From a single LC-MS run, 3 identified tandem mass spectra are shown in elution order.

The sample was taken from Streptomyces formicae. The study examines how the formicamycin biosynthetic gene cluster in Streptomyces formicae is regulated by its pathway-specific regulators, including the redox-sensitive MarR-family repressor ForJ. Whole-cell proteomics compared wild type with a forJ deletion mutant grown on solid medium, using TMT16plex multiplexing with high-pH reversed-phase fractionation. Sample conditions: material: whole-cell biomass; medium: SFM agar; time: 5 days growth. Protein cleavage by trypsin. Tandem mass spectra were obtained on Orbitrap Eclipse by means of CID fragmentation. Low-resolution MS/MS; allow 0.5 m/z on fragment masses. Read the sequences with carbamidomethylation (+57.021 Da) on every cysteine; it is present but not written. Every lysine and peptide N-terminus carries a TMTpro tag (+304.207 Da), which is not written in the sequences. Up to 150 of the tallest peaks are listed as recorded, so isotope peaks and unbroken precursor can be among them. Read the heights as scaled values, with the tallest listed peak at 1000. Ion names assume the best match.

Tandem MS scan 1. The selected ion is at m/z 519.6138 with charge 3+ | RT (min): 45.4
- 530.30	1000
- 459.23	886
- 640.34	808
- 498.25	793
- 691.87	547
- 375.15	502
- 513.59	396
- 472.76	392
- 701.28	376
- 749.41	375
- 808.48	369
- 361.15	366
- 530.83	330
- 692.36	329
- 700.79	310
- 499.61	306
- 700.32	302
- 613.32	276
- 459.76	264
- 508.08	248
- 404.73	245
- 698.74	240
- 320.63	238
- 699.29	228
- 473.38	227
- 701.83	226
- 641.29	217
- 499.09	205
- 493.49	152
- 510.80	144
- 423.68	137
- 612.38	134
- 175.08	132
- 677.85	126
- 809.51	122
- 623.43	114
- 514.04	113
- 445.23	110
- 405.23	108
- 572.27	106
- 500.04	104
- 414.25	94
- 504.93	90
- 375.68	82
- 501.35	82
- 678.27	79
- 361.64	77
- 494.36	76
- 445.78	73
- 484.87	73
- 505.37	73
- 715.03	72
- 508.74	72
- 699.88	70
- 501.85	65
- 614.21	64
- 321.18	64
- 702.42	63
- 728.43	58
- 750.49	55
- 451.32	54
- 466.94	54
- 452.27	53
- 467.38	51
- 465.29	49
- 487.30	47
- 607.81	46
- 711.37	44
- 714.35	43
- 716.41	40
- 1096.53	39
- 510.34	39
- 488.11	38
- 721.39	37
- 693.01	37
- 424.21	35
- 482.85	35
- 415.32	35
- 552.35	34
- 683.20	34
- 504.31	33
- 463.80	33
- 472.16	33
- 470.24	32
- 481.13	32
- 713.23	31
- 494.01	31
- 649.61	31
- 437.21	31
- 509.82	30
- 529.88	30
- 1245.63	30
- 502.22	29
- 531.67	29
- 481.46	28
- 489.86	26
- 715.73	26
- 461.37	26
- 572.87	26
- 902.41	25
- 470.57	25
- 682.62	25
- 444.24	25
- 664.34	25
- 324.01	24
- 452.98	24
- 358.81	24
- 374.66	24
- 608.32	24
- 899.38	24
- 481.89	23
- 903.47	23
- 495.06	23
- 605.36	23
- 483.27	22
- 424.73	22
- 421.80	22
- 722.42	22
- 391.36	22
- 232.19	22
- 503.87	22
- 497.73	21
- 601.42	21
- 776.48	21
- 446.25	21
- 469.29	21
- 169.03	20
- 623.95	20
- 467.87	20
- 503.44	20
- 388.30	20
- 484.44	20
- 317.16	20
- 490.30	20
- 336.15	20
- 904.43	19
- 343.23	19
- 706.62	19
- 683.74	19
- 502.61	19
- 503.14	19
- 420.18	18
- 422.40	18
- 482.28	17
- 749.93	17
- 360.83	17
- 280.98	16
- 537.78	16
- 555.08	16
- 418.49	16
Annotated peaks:
- y1, 175.08
- b1, 461.37
- b6++, 472.76
- y3, 498.25
- y3 isotope, 499.09
- parent-H2O+++, 513.59
- b7++ or a2, 530.30
- y4, 613.32
- y4 isotope, 614.21
- b8++, 623.43
- b9++, 691.87
- b4-NH3, 699.29
- b4, 716.41
- y5, 728.43
- y9, 1096.53
- b8, 1245.63
Top hit: RPGTIDDWHR [high, 99%]
Modified residues: only the fixed ones
Precursor mass error: +1.0 ppm
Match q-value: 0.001
Organism: Streptomyces formicae

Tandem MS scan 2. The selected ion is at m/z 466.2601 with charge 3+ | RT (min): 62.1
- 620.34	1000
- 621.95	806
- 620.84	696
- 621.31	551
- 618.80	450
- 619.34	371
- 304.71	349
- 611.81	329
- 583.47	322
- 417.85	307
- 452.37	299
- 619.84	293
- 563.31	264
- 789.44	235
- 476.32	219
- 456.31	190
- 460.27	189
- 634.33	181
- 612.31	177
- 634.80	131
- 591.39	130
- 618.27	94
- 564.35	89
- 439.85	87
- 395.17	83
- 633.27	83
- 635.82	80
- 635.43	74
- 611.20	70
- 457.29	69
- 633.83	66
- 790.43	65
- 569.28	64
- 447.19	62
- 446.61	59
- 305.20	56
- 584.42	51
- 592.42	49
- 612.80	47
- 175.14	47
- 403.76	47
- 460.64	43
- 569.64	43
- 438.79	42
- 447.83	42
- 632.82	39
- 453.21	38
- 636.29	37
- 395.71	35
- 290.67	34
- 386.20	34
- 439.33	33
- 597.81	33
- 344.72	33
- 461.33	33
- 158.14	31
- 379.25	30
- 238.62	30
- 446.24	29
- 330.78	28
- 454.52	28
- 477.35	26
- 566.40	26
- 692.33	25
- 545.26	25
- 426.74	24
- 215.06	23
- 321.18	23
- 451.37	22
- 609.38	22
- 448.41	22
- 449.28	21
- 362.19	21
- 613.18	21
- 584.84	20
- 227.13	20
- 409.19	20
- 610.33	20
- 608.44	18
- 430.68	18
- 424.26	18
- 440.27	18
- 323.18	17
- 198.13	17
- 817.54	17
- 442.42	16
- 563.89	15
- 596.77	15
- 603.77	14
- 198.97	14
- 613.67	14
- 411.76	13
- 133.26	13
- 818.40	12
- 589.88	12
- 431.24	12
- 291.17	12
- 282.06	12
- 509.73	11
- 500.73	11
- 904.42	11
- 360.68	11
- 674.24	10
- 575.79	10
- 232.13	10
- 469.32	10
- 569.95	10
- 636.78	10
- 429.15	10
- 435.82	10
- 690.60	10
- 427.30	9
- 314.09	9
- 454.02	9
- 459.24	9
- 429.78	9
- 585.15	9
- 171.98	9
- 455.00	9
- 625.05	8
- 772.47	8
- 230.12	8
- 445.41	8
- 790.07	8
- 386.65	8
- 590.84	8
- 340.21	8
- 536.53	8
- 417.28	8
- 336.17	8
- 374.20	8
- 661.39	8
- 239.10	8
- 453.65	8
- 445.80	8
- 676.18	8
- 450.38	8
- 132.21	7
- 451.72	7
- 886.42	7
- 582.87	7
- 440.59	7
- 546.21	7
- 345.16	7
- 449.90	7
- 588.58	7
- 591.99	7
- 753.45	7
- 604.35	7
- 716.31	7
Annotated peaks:
- y1, 175.14
- b2++, 304.71
- y3, 379.25
- y7++, 395.17
- b4++, 417.85
- b1, 452.37
- b1 isotope, 453.21
- parent-H2O+++, 460.27
- y4, 476.32
- y4 isotope, 477.35
- y5, 563.31
- b7++, 583.47
- b2-NH3, 591.39
- b8++, 611.81
- y6, 692.33
- y7, 789.44
Top hit: FRPESPFGR [high, 99%]
Modified residues: only the fixed ones
Precursor mass error: +0.1 ppm
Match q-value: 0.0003
Organism: Streptomyces formicae

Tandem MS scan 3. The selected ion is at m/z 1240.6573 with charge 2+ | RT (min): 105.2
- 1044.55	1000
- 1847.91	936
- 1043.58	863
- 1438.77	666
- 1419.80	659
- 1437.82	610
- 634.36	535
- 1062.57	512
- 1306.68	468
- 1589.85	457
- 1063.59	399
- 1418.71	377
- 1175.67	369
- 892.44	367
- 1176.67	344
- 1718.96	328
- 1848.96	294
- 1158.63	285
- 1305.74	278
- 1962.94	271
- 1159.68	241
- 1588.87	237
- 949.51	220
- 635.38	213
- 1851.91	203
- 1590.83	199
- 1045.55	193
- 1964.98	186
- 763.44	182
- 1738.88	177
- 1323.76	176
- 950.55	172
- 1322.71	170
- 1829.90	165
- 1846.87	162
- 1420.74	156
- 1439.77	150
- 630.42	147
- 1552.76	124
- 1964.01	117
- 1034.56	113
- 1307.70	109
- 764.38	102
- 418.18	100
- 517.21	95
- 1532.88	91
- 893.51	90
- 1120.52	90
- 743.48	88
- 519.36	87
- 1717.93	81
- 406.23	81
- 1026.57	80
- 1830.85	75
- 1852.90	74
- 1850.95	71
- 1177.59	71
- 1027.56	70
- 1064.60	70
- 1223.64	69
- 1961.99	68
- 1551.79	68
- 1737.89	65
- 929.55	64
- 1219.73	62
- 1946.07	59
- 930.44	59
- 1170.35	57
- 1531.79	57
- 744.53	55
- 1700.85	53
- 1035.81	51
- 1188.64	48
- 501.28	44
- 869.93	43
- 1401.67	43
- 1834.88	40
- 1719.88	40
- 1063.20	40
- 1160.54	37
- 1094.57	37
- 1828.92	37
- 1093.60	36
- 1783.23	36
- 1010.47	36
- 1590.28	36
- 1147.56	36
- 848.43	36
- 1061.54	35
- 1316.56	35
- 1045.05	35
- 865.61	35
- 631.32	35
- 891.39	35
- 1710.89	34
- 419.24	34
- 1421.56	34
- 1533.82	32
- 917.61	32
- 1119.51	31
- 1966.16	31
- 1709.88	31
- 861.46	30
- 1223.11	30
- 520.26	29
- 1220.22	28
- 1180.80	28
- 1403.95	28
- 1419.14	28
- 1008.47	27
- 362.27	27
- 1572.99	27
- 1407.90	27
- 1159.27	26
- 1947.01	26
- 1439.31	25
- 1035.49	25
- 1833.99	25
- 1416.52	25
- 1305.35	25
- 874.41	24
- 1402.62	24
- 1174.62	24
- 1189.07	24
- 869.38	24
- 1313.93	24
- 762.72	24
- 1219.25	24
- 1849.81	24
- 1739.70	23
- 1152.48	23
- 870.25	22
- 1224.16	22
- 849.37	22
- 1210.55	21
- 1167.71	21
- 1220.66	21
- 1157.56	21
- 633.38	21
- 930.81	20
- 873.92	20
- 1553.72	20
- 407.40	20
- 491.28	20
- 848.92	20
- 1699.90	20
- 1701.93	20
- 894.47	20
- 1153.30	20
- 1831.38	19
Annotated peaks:
- b1, 406.23
- b1 isotope, 407.40
- y4, 418.18
- y4 isotope, 419.24
- a2, 491.28
- b2-H2O, 501.28
- y5, 517.21
- b2, 519.36
- b2 isotope, 520.26
- y6, 630.42
- y6 isotope, 631.32
- b3, 634.36
- b3 isotope, 635.38
- y7, 743.48
- y7 isotope, 744.53
- b4, 763.44
- b4 isotope, 764.38
- b5-H2O, 874.41
- b5, 892.44
- b5 isotope, 893.51
- y8, 929.55
- b6, 949.51
- y9-NH3, 1026.57
- a7, 1034.56
- y9, 1043.58
- b7-H2O, 1044.55
- b7, 1062.57
- b8-H2O, 1157.56
- y10, 1158.63
- b8, 1175.67
- b8 isotope, 1176.67
- y11, 1305.74
- b9, 1322.71
- b9 isotope, 1323.76
- y12, 1418.71
- b10-H2O, 1419.80
- b10-H2O isotope, 1420.74
- b10, 1437.82
- b10 isotope, 1438.77
- y13, 1531.79
- b11, 1551.79
- y14, 1588.87
- y15-H2O, 1699.90
- y15-NH3, 1700.85
- y15-NH3 isotope, 1701.93
- a12, 1709.88
- y15, 1717.93
- b12, 1737.89
- y16-H2O, 1828.92
- y16-NH3, 1829.90
- y16-NH3 isotope, 1830.85
- b13-NH3, 1833.99
- y16, 1846.87
- b13, 1850.95
- b14-H2O, 1946.07
- y17, 1961.99
Top hit: TIDEEGILFDNWLLVEGGR [high, 99%]
Modified residues: only the fixed ones
Precursor mass error: +3.3 ppm
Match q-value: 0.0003
Organism: Streptomyces formicae